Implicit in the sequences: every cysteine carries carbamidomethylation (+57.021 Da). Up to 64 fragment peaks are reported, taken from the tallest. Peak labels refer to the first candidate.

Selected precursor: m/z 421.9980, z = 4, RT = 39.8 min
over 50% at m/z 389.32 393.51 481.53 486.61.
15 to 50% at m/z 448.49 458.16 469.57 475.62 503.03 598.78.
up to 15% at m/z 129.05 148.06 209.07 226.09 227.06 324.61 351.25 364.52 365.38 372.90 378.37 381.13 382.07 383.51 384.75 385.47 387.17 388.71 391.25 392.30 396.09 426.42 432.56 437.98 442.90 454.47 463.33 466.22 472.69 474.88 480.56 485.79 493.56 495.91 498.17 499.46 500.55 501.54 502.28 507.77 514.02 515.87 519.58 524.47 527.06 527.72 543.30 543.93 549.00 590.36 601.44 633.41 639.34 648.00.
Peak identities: y1+ = 148.06, y6+ = 633.41, y12+++ = 448.49, y13+++ = 481.53, b11++ = 598.78, b2-H2O+ = 226.09, y7++ or y10-H2O+++ = 381.13
Putative IDs:
#1 DKVALRQLKGSNKVE, probability 99%
Molecular formula: C72H129N23O23 | Precursor mass error: -0.2 ppm | Bond coverage: 5 of 14 | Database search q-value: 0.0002 | From protein: DNA-directed RNA polymerase I subunit rpa1 (rpa1, P15398) | Position in protein: 1410-1424 | Neutral mass: 1683.963 Da

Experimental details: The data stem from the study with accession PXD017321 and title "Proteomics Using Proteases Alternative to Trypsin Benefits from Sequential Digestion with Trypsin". Biological source: Schizosaccharomyces pombe OY26. Sample details: strain: oy26; material: whole cell lysate; extract: in-gel digest with AspN. Digest: Asp-N. Recorded with CID fragmentation (instrument: LTQ Orbitrap Elite). Expect fragment mass errors of up to 0.5 m/z.